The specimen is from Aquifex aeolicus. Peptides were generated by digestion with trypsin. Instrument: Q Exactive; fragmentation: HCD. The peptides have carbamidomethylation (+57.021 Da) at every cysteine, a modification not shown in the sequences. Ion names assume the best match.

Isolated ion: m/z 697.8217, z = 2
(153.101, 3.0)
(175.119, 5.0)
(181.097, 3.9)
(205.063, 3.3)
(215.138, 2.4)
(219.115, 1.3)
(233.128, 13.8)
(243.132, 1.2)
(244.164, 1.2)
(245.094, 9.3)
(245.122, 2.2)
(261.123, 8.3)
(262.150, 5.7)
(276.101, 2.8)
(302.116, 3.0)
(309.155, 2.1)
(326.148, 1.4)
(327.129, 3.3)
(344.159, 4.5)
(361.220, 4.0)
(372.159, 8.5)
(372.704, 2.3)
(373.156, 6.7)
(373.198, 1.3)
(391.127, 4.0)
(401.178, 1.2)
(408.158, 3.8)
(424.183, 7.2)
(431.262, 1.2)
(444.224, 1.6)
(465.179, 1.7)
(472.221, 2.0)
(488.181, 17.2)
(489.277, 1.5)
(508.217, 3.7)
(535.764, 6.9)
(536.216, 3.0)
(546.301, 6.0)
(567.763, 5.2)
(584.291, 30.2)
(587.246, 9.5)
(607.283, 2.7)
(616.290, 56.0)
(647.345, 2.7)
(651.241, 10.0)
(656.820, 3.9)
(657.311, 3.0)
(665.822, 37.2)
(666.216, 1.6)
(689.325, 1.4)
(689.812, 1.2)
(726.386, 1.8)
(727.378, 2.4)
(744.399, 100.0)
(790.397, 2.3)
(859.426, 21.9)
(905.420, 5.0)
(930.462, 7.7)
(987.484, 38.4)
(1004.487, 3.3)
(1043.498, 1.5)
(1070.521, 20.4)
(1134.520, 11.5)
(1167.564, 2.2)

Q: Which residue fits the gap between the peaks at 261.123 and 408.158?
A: The gap amounts to 147.035; the matching residue is methionine (M) with oxidation at residue mass 147.035.

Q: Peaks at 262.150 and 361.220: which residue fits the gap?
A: For a gap of 99.070, the match is valine (V), with residue mass 99.068.

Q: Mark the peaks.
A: 175.119 [y1 +R] | 262.150 [y2 +S] | 361.220 [y3 +V] | 489.277 [y4 +Q] | 546.301 [y5 +G] | 647.345 [y6 +T] | 744.399 [y7 +P] | 372.704 [y7^2] | 859.426 [y8 +D] | 930.462 [y9 +A] | 987.484 [y10 +G] | 1134.520 [y11 +M(+15.99)] | 567.763 [y11^2] | 616.290 [y12^2 +P] | 261.123 [b2 +YP] | 408.158 [b3 +M(+15.99)] | 465.179 [b4 +G] | 536.216 [b5 +A] | 651.241 [b6 +D] | 245.122 [y2-17] | 726.386 [y7-18] | 727.378 [y7-17] | 1070.521 [y11-64] | 535.764 [y11-64^2] | 584.291 [y12-64^2] | 607.283 [y12-18^2] | 344.159 [b3-64] | 401.178 [b4-64] | 472.221 [b5-64] | 587.246 [b6-64] | 233.128 [a2] | 665.822 [precursor-64^2] | 205.063 [internal M(+15.99)G] | 245.094 [internal PM(+15.99)] | 276.101 [internal M(+15.99)GA] | 302.116 [internal PM(+15.99)G] | 373.156 [internal PM(+15.99)GA] | 391.127 [internal M(+15.99)GAD] | 488.181 [internal PM(+15.99)GAD]

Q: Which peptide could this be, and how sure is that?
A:
  YPM(+15.99)GADPTGQVSR | firm

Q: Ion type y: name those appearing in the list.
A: y1, y2, y3, y4, y5, y6, y7, y8, y9, y10, y11 and y12.

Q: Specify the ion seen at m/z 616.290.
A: m/z 616.290, ion y12^2, the last 12 residues (PMGADPTGQVSR), charge 2+.

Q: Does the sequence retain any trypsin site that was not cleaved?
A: None present.